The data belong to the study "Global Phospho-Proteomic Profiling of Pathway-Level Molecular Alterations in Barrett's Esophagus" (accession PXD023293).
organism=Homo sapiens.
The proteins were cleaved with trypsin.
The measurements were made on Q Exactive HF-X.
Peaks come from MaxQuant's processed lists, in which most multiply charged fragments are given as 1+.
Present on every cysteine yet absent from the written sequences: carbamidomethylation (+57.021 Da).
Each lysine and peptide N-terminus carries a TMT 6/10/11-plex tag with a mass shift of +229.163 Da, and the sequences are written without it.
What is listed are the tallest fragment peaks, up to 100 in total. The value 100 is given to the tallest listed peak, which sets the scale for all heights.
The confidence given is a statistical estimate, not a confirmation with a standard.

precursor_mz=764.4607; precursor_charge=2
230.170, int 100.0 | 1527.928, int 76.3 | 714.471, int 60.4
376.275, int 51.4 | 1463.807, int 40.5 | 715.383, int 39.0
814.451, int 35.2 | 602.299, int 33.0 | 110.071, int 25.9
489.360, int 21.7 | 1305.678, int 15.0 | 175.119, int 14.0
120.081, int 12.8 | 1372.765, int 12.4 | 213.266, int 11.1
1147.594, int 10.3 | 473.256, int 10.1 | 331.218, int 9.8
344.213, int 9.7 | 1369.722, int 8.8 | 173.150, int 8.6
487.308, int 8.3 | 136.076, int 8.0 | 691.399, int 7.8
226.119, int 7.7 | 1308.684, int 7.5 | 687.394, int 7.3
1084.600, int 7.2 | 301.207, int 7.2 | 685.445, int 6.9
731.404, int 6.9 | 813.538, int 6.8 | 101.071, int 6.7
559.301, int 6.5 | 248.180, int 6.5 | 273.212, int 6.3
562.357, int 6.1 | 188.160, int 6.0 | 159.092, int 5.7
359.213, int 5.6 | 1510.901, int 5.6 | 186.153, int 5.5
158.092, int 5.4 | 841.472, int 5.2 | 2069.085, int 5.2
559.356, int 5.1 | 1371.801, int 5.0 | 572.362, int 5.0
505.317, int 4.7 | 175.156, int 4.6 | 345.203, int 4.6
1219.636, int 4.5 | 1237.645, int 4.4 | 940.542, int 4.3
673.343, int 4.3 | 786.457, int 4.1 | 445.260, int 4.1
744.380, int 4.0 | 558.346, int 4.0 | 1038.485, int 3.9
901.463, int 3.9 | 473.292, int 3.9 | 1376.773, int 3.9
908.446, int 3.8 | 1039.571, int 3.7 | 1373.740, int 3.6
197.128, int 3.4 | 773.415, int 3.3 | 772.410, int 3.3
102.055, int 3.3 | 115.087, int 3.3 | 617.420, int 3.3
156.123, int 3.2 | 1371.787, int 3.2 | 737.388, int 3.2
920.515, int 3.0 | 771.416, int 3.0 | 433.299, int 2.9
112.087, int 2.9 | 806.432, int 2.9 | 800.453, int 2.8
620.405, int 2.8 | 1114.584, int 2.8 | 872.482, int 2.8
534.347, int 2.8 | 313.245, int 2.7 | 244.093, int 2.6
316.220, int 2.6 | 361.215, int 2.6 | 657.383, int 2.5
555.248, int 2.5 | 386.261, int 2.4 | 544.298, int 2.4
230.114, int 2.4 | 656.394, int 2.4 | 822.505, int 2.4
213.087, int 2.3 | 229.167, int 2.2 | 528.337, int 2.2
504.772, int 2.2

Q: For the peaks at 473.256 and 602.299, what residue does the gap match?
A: The observed gap, 129.043, agrees with the residue mass of glutamate (E), 129.043.

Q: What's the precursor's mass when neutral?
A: Multiplying (m/z − 1.00728) by 2 gives a neutral mass of 1526.907 Da.

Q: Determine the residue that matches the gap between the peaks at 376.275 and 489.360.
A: For a gap of 113.085, the match is leucine or isoleucine (L/I), with residue mass 113.084.

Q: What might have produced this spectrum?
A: NEEIVPQIK
Confidence: firm, 99%

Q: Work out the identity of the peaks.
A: 101.071 (Q immonium) | 102.055 (E immonium) | 230.170 (intact tag) | 316.220 (a1) | 344.213 (b1) | 376.275 (y1) | 445.260 (a2) | 473.256 (b2) | 489.360 (y2) | 528.337 (y7++) | 602.299 (b3) | 617.420 (y3) | 714.471 (y4) | 715.383 (b4) | 786.457 (a5) | 813.538 (y5) | 814.451 (b5) | 1039.571 (b7)

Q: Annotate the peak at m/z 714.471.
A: Ion: y4. m/z: 714.471. Corresponds to the last 4 residues (PQIK), charge 1+.